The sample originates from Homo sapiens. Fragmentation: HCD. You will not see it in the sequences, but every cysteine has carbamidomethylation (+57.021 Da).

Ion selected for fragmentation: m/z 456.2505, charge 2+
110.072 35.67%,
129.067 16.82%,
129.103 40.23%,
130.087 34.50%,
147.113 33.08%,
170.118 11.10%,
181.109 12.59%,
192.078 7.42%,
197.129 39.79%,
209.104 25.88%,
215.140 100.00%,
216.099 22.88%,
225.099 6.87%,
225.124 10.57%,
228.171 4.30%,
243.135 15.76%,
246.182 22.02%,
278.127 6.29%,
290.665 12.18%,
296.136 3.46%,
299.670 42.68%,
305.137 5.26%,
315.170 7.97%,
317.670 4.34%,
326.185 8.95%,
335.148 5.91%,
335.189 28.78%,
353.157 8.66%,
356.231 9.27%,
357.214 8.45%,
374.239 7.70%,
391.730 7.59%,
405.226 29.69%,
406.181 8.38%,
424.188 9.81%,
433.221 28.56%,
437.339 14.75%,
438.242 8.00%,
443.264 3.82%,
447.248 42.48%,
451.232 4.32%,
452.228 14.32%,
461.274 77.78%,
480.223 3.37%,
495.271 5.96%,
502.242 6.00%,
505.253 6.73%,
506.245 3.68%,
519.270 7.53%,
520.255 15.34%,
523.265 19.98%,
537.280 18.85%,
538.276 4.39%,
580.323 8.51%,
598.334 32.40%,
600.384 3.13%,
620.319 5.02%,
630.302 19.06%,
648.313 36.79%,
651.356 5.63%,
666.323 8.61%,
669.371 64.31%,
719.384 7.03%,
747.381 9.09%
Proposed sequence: EIAHSQVK (confident, 99%)
Modified residues: none
Chemical formula: C39H66N12O13
Precursor mass error: -0.9 ppm
Bond coverage: 7 of 7
Taxon: Homo sapiens
Interpreted peaks:
- Imm-H, 110.072
- y(1)-H2O, 129.103
- y(1)-NH3, 130.087
- y(1), 147.113
- int(AH-CO), 181.109
- int(AH), 209.104
- a(2), 215.140
- int(SQ), 216.099
- int(HS), 225.099
- b(2)-H2O, 225.124
- y(2)-H2O, 228.171
- b(2), 243.135
- y(2), 246.182
- int(AHS-H2O), 278.127
- y(5)-H2O++, 290.665
- int(AHS), 296.136
- y(5)++, 299.670
- int(SQV), 315.170
- y(6)-H2O++, 326.185
- int(HSQ-H2O), 335.148
- y(6)++, 335.189
- int(HSQ), 353.157
- y(3)-H2O, 356.231
- y(3)-NH3, 357.214
- y(3), 374.239
- y(7)++, 391.730
- b(4)-H2O, 433.221
- y(4)-H2O, 443.264
- prec-H2O++, 447.248
- b(4), 451.232
- int(HSQV), 452.228
- y(4), 461.274
- b(5)-H2O, 520.255
- y(5)-H2O, 580.323
- y(5), 598.334
- b(6)-H2O, 648.313
- y(6)-H2O, 651.356
- b(6), 666.323
- y(6), 669.371
- b(7)-H2O, 747.381